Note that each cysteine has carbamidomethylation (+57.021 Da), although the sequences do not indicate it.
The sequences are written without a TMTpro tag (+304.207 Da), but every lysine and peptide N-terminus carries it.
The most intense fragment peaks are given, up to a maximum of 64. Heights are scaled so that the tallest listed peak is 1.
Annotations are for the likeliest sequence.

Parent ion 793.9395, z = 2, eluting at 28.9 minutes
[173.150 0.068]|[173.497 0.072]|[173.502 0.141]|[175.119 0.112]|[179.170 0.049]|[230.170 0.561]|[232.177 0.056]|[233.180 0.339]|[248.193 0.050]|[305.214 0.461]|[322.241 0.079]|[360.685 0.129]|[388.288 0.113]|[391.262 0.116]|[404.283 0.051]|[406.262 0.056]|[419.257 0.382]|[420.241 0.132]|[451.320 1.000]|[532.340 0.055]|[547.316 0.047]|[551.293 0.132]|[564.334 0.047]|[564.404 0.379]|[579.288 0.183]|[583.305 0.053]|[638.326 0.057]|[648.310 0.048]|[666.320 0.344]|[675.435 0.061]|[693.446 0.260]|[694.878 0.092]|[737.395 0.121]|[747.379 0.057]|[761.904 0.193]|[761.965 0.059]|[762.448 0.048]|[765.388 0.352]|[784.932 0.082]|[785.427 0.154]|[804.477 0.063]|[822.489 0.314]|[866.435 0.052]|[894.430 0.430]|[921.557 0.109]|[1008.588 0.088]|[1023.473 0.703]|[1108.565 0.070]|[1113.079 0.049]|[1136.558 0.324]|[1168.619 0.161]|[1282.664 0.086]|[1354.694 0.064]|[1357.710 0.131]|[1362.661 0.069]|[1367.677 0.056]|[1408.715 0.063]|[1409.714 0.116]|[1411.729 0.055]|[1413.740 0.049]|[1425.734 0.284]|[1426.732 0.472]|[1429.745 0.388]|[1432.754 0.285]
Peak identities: y1 451.320, b6 1023.473, tag ion 305.214, b5 894.430, b1 419.257, y2 564.404, b4 765.388, b3 666.320, b7 1136.558, y4 822.489, y3 693.446, b2 579.288, y7 1168.619, p-NH3++ 785.427, a2 551.293, a4 737.395, a1 391.262, y5 921.557, y6 1008.588, p-H2O++ 784.932, a7 1108.565, y4-H2O 804.477, y3-H2O 675.435, a3 638.326, b4-H2O 747.379, a5 866.435, b3-H2O 648.310
Proposed sequence: NCSVEEIK - very strong, 99%
Matched intensity: 58% | Source protein: Caspase activity and apoptosis inhibitor 1 (Caap1, G3V6Y7) | Protein positions: 149-156 | Order not shown by the fragments: none

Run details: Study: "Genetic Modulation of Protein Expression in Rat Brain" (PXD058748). The sample material stems from Rattus norvegicus. Sample details: material: whole brain. Protease used: trypsin. Spectra were acquired by HCD fragmentation; the instrument was Orbitrap Fusion.